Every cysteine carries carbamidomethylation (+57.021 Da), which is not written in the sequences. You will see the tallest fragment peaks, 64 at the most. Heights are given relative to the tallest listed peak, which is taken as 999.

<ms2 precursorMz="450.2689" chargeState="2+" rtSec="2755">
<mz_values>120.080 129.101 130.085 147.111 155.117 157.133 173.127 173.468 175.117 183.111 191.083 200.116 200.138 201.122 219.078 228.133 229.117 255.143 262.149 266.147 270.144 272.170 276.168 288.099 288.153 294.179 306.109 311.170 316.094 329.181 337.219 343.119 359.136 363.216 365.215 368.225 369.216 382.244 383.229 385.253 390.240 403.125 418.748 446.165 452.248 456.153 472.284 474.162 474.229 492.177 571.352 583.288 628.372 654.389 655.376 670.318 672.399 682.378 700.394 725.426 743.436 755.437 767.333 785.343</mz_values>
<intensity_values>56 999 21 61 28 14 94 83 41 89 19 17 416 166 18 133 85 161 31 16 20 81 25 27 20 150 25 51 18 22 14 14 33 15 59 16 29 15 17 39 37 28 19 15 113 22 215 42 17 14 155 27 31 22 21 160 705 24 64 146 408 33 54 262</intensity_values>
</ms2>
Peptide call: KALDSLPR (confidence 0.99)
Elemental formula: C39H70N12O12
Precursor error: -0.4 ppm
Matched intensity: 22%
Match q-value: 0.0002
Neutral mass: 898.523 Da
Stretches of unproven order: K1-A2, L3-D4
Peaks accounted for:
175.117,y1
183.111,b2-NH3
200.138,b2
228.133,y4-NH3^2+
255.143,y2-NH3
272.170,y2
368.225,y3-NH3
385.253,y3
472.284,y4
682.378,y6-H2O
700.394,y6
Probable second peptide in the scan: IDSMSAFK (2+, m/z 449.72): y1 147.111, b2 229.117, y2 294.179, y3 365.215, y4 452.248, y5 583.288, y6 670.318, y7 785.343

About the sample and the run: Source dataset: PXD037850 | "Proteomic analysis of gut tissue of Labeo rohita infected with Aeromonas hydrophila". Species: Labeo rohita. Sample details: material: intestine tissue; treatment: vehicle (PBS injection); time: 48 hours post infection. For digestion, trypsin was used. The instrument in this experiment was Orbitrap Fusion; ions were fragmented by HCD.